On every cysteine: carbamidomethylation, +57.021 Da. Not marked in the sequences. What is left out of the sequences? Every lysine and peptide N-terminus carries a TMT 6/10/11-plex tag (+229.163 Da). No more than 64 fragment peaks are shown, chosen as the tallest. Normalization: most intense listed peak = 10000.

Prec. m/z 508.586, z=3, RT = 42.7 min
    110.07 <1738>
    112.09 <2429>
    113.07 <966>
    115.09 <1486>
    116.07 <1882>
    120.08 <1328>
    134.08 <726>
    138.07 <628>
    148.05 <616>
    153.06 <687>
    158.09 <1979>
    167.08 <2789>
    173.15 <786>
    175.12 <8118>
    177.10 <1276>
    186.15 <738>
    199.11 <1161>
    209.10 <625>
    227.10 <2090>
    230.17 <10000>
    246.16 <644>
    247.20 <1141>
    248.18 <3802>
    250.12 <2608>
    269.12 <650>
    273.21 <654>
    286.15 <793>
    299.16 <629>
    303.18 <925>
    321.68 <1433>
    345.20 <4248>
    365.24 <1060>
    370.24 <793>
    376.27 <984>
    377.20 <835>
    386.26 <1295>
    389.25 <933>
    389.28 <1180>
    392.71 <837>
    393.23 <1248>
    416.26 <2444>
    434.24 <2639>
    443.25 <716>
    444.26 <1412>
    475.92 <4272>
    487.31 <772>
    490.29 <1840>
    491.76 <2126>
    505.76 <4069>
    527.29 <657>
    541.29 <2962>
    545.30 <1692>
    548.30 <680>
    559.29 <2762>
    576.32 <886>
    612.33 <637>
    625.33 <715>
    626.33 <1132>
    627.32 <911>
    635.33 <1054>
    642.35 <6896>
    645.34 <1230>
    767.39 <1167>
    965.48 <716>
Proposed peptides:
1. DVDS[Phospho]RPEIQR, firm, 99%
Mods: phosphorylation on S4 | Molecular formula: C57[13C]4H104N18[15N]O24P | Monoisotopic mass: 1522.7344 Da | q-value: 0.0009 | Protein's organism: Homo sapiens | Residues whose order the peaks leave open: S4-R5
Ion assignments:
mz,ion
112.09,imm. R-17
158.09,y1-17
175.12,y1
199.11,internal PE-28
227.10,internal PE
230.17,tag ion
286.15,y2-17
303.18,y2
321.68,y5^2
345.20,b1
392.71,b5-98^2
416.26,y3
434.24,y7-98^2
444.26,b2
475.92,precursor-98^3
491.76,y8-98^2
505.76,b7-98^2
527.29,y4-18
545.30,y4
559.29,b3
625.33,y5-17
626.33,b9-98^2
642.35,y5

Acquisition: Sample organism: Homo sapiens. Recorded for this sample: material: biliary tract cancer cells; strain: KKU-100; time: 15 min; extract: Fe(III)-IMAC phosphopeptide enrichment. enzyme=trypsin. MS/MS acquired on Q Exactive.